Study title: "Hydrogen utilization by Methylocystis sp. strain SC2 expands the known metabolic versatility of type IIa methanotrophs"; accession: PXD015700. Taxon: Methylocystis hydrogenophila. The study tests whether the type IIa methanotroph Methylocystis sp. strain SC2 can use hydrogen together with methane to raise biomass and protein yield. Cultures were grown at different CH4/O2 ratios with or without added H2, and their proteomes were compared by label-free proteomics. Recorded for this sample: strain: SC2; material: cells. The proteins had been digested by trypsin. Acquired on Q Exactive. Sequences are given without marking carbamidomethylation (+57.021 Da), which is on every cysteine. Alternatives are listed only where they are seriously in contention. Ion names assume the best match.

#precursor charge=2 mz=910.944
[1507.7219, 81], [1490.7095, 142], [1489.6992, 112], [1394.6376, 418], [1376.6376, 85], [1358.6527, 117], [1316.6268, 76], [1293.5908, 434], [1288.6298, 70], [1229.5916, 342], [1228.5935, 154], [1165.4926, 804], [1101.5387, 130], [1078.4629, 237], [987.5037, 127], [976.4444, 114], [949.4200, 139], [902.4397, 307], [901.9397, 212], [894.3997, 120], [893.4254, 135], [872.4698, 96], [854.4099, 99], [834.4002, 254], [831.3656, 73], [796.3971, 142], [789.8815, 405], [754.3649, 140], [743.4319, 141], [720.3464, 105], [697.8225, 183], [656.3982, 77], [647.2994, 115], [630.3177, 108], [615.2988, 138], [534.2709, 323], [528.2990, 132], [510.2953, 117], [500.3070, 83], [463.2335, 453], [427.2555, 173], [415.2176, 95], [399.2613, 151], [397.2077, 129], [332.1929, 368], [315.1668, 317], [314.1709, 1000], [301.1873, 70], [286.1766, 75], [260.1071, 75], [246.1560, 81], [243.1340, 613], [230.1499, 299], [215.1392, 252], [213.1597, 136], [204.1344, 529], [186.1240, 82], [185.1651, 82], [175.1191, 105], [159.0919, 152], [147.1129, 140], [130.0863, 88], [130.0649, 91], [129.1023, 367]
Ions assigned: y1-H2O 129.1023 | y1-NH3 130.0863 | y1 147.1129 | Imm-W 159.0919 | y2-H2O 186.1240 | y2 204.1344 | a2 215.1392 | int. TK 230.1499 | b2 243.1340 | int. MQ 260.1071 | a3 286.1766 | b3 314.1709 | y3-NH3 315.1668 | y3 332.1929 | a4 399.2613 | int. EALT 415.2176 | b4 427.2555 | y4 463.2335 | a5 500.3070 | b5-H2O 510.2953 | b5 528.2990 | y5 534.2709 | y11^2 647.2994 | b6 656.3982 | y12^2 697.8225 | y6 720.3464 | b7 743.4319 | y13^2 754.3649 | y14^2 789.8815 | y7 834.4002 | y15^2 854.4099 | b8 872.4698 | precursor-H2O^2 901.9397 | precursor-NH3^2 902.4397 | y8 949.4200 | b9 987.5037 | y9 1078.4629 | b10 1101.5387 | y10 1165.4926 | y11 1293.5908 | b12 1358.6527 | y12-H2O 1376.6376 | y12 1394.6376 | b13 1489.6992 | b13 M+1 1490.7095 | y13 1507.7219
Peptide: LEALTKSEDNWAMQGK, 99%
Mods: none | Chemical formula: C78H125N21O27S | Monoisotopic mass: 1819.8774 Da | Intensity explained: 83% | Neutral mass: 1819.873 Da